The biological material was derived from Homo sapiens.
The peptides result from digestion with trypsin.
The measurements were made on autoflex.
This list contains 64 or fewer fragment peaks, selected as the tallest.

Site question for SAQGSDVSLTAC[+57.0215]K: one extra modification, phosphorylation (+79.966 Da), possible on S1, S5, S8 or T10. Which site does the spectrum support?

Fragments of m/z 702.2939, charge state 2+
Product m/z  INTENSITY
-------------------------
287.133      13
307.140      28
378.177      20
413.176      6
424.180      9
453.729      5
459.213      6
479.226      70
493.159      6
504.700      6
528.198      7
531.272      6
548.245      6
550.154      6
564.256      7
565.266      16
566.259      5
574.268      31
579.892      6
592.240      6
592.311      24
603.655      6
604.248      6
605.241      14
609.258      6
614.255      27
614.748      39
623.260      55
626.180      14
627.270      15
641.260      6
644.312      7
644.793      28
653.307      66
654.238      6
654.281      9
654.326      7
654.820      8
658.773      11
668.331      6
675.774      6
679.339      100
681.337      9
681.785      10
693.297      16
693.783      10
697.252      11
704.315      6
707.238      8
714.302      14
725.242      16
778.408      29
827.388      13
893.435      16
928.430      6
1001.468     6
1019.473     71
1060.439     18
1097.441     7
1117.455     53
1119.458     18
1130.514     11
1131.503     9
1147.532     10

ion(s): y6 at 679.339, b7 at 725.242 and y7 at 778.408 | fits: S5 | does not fit: S8. y11^2 at 623.260, y9 at 1060.439 and y10 at 1117.455 can be explained by S5 but not by S1. y4 at 479.226, y6 at 679.339 and y7 at 778.408 can be matched with the modification on S5, but not with it on T10. The modification is placed on S5, which gives SAQGS[+79.9663]DVSLTAC[+57.0215]K.

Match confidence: 0.99
Peaks accounted for:
m/z 679.339: y6
m/z 1019.473: y10-98
m/z 479.226: y4
m/z 653.307: precursor-98^2
m/z 623.260: y11^2
m/z 1117.455: y10
m/z 614.748: y11-17^2
m/z 574.268: y11-98^2
m/z 778.408: y7
m/z 307.140: y2
m/z 614.255: y11-18^2
m/z 592.311: y5
m/z 378.177: y3
m/z 1060.439: y9
m/z 725.242: b7
m/z 693.297: precursor-18^2
m/z 893.435: y8
m/z 627.270: b7-98
m/z 626.180: b6
m/z 714.302: b8-98
m/z 287.133: b3
m/z 827.388: b9-98
m/z 658.773: y12^2
m/z 697.252: a7
m/z 1147.532: y11-98
m/z 693.783: precursor-17^2
m/z 707.238: b7-18
m/z 1097.441: b11
m/z 528.198: b6-98
m/z 413.176: b5-98
m/z 928.430: b10-98